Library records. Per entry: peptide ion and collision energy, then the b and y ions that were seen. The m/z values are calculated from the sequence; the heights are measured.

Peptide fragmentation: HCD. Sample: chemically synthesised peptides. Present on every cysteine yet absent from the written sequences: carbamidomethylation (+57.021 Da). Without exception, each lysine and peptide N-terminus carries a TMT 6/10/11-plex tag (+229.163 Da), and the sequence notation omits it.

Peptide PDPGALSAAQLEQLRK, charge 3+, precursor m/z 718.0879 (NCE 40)
- 327.223;2 (b1)
- 376.276;59 (y1)
- 387.263;8 (y4++)
- 442.250;100 (b2)
- 508.327;2 (y6++)
- 532.377;2 (y2)
- 539.303;1 (b3)
- 596.324;8 (b4)
- 607.875;4 (y8++)
- 643.393;3 (y9++)
- 667.361;28 (b5)
- 686.909;7 (y10++)
- 743.451;6 (y11++)
- 773.519;7 (y4)
- 778.970;4 (y12++)
- 780.445;10 (b6)
- 807.480;9 (y13++)
- 856.007;59 (y14++)
- 867.477;9 (b7)
- 902.562;8 (y5)
- 913.520;4 (y15++)
- 938.514;10 (b8)
- 1009.552;11 (b9)
- 1015.646;8 (y6)
- 1137.610;5 (b10)
- 1143.705;9 (y7)
- 1214.742;14 (y8)
- 1285.779;10 (y9)
- 1372.811;17 (y10)
- 1485.895;5 (y11)
- 1711.006;5 (y14)

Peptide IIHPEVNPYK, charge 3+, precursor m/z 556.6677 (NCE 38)
- 297.202;26 (b3++)
- 318.700;17 (y3++)
- 343.254;36 (b1)
- 345.729;7 (b4++)
- 376.276;60 (y1)
- 410.250;67 (b5++)
- 456.338;71 (b2)
- 459.784;9 (b6++)
- 516.806;10 (b7++)
- 539.339;31 (y2)
- 593.397;100 (b3)
- 636.392;88 (y3)
- 750.435;25 (y4)
- 819.493;4 (b5)
- 849.503;10 (y5)

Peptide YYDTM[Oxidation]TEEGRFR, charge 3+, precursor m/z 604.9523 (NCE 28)
- 175.119;21 (y1)
- 268.159;37 (y4++)
- 322.187;8 (y2)
- 332.680;30 (y5++)
- 393.234;7 (b1)
- 397.201;8 (y6++)
- 447.725;8 (y7++)
- 535.310;4 (y4)
- 556.297;4 (b2)
- 571.767;100 (y9++)
- 664.353;4 (y5)
- 671.324;71 (b3)
- 710.812;7 (y11++)
- 746.335;5 (b10++)
- 772.371;13 (b4)
- 793.395;2 (y6)
- 819.869;10 (b11++)
- 919.407;4 (b5)
- 1278.540;3 (b8)

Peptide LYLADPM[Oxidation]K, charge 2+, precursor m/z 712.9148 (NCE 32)
- 343.254;28 (b1)
- 376.276;17 (y1)
- 506.318;23 (b2)
- 619.402;18 (b3)
- 620.364;56 (y3)
- 690.439;13 (b4)
- 735.391;4 (y4)
- 805.466;100 (b5)
- 919.512;3 (y6)
- 1082.575;6 (y7)

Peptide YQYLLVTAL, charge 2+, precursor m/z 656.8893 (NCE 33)
- 132.102;7 (y1)
- 203.139;15 (y2)
- 304.187;8 (y3)
- 393.234;2 (b1)
- 403.255;1 (y4)
- 521.292;15 (b2)
- 684.355;48 (b3)
- 797.440;100 (b4)
- 910.524;91 (b5)
- 1009.592;26 (b6)
- 1110.640;6 (b7)

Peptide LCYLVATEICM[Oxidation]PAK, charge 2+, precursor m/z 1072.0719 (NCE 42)
- 343.254;65 (b1)
- 376.276;69 (y1)
- 447.313;11 (y2)
- 503.285;100 (b2)
- 544.366;88 (y3)
- 633.325;1 (y9++)
- 666.348;95 (b3)
- 779.432;97 (b4)
- 878.501;54 (b5)
- 949.538;26 (b6)
- 1050.586;12 (b7)
- 1179.628;12 (b8)
- 1292.712;5 (b9)
- 1452.743;1 (b10)

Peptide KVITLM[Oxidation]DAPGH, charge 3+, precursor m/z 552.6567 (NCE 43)
- 156.077;100 (y1)
- 213.098;27 (y2)
- 294.218;13 (b1++)
- 310.151;29 (y3)
- 343.752;25 (b2++)
- 381.188;4 (y4)
- 400.294;33 (b3++)
- 450.818;50 (b4++)
- 507.360;27 (b5++)
- 580.878;3 (b6++)
- 587.428;8 (b1)
- 638.391;11 (b7++)
- 686.497;5 (b2)
- 799.581;5 (b3)
- 900.628;4 (b4)

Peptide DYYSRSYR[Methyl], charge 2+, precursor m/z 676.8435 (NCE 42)
- 189.135;51 (y1)
- 341.685;3 (y5++)
- 345.197;100 (b1)
- 352.198;7 (y2)
- 439.230;12 (y3)
- 457.732;8 (b5++)
- 501.248;5 (b6++)
- 504.749;84 (y7++)
- 508.260;54 (b2)
- 582.780;8 (b7++)
- 671.324;47 (b3)
- 682.363;4 (y5)
- 758.356;26 (b4)
- 914.457;3 (b5)
- 1008.490;10 (y7)
- 1164.552;11 (b7)